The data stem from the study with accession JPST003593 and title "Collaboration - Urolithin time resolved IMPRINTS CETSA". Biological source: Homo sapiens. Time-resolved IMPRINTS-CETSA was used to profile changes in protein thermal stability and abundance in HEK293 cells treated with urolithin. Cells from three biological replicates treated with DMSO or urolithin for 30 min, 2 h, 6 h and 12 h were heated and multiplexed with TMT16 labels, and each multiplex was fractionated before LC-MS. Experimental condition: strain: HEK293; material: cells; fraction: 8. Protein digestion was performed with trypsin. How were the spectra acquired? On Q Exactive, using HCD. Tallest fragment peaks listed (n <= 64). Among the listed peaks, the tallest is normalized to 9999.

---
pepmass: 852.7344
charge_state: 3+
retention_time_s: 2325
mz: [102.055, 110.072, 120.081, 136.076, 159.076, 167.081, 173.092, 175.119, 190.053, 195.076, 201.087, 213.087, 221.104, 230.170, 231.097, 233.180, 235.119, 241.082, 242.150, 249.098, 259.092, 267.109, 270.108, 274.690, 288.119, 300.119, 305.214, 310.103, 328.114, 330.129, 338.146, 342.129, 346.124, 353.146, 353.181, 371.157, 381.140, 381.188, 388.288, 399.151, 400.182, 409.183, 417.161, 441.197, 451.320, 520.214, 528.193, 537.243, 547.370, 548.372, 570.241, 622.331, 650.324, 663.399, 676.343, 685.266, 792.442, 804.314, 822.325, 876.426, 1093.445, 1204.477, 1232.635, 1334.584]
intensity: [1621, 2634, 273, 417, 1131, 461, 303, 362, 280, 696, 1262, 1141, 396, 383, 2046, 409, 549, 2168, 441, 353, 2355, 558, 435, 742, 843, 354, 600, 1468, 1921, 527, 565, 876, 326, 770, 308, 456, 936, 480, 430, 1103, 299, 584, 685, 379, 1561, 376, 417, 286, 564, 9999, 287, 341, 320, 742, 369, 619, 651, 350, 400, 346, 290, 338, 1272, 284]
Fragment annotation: {"y1 +K[+304.2071]": 451.320, "y2 +P": 548.372, "y2^2": 274.690, "y3 +D": 663.399, "y4 +E": 792.442, "y8": 1232.635, "b2 +EE": 259.092, "b3 +S": 346.124, "b4 +A": 417.161, "y9-18^2": 676.343, "y13-17^2": 876.426, "b2-18": 241.082, "b3-18": 328.114, "b4-18": 399.151, "b5-18": 528.193, "a1": 102.055, "a2": 231.097, "int(SA)": 159.076, "int(AE-28)": 173.092, "int(AE)": 201.087, "int(PD)": 213.087, "int(HP)": 235.119, "int(LQ)": 242.150, "int(EH-18)": 249.098, "int(EH)": 267.109, "int(ESA-18)": 270.108, "int(ESA)": 288.119, "int(AEE)": 330.129, "int(AEH)": 338.146, "int(PDE)": 342.129, "int(QAAE)": 400.182, "int(AAEH)": 409.183, "int(PDEV)": 441.197, "int(PDEVE)": 570.241, "int(PDEVED)": 685.266, "Imm-H": 110.072, "whole tag": 305.214}
Likeliest peptide: EESAEELQAAEHPDEVEDPK[+304.2071]
Estimated confidence: highly likely
Mods: a TMTpro tag on K20 | Theoretical neutral mass: 2555.1836 Da | Precursor error: -0.9 ppm | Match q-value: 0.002 | Protein match: Small acidic protein (SMAP, O00193) | Location: 145-164 | Protein's organism: Homo sapiens | Neutral mass: 2555.181 Da | Order not fixed by the main ion series: E5-H12, P13-V16